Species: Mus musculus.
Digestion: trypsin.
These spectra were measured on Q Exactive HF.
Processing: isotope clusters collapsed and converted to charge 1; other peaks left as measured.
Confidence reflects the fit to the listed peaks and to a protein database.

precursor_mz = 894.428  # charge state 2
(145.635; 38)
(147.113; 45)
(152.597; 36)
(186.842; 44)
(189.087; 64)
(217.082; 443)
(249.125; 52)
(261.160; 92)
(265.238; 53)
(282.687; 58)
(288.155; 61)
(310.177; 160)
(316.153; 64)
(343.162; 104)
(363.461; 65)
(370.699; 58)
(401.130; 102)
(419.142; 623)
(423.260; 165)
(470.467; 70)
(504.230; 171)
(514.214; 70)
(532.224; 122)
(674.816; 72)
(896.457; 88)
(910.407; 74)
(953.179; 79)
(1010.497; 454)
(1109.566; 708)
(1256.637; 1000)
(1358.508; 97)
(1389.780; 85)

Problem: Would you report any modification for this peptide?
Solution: No, nothing to report.

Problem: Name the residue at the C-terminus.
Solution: Lysine, written K.

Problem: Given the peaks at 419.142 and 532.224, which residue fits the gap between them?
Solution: The spacing of 113.082 matches leucine or isoleucine (L/I), whose residue mass is 113.084.

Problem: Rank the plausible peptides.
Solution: {"TDSDIFVNMDNLIYK": "near certain"}

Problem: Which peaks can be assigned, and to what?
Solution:
mz,ion
147.113,y1
189.087,a2
217.082,b2
261.160,internal IF
310.177,y2
316.153,internal SDI
343.162,internal DNL
401.130,b4-H2O
419.142,b4
423.260,y3
504.230,a5
514.214,b5-H2O
532.224,b5
896.457,y7
1010.497,y8
1109.566,y9
1256.637,y10

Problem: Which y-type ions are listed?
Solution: y1, y2, y3, y7, y8, y9 and y10.

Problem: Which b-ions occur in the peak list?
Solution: b2, b4 and b5.